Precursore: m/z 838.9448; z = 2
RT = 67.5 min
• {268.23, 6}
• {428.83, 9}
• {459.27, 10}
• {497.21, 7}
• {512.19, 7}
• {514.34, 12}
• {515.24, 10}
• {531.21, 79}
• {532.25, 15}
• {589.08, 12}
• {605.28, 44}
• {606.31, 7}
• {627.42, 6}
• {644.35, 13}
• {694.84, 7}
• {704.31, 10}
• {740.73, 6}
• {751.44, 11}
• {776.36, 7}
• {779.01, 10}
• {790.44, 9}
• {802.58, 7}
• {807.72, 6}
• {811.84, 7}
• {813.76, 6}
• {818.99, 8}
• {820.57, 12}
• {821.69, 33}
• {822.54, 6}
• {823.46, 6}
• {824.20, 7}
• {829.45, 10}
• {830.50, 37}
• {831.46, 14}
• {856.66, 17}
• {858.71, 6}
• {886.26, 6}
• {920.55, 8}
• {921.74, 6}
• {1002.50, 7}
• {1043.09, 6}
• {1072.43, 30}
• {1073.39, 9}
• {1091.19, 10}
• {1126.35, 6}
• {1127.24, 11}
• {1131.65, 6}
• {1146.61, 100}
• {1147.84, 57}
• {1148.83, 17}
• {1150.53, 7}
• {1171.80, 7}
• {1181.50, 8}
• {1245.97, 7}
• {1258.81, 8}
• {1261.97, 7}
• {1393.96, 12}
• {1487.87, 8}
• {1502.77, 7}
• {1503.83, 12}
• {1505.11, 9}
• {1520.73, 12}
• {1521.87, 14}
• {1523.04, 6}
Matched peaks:
mz,ion
605.28,y5
920.55,y8
1146.61,y10
1520.73,y13
531.21,b4
644.35,b5
428.83,b7++
1072.43,b9
268.23,b2-NH3
532.25,b4 13C
606.31,y5 13C
921.74,y8 13C
1073.39,b9 13C
Call: RQMDIIVSEVSMIR - confident
Modified residues: none
Elemental formula: C70H125N21O22S2
Calculated monoisotopic mass: 1675.8749 Da
Matched intensity: 38%
Bonds covered: 6 of 13
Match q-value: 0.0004
Protein: DNA-directed RNA polymerase II subunit RPB2 (POLR2B, P30876)
Residues: 592-605
Order not fixed by the main ion series: Q2-D4, S8-E9, V10-R14

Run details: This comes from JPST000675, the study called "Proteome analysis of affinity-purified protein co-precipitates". The biological material was derived from Homo sapiens. Proteins co-purifying with affinity-purified constructs from nucleosome/chromatin fractions of HEK293T cells were identified by mass spectrometry. Experimental condition: strain: HEK293T; material: nucleosome/chromatin fraction; extract: affinity purification. Protease used: trypsin. MS2 resolution: low (0.5 m/z tolerance).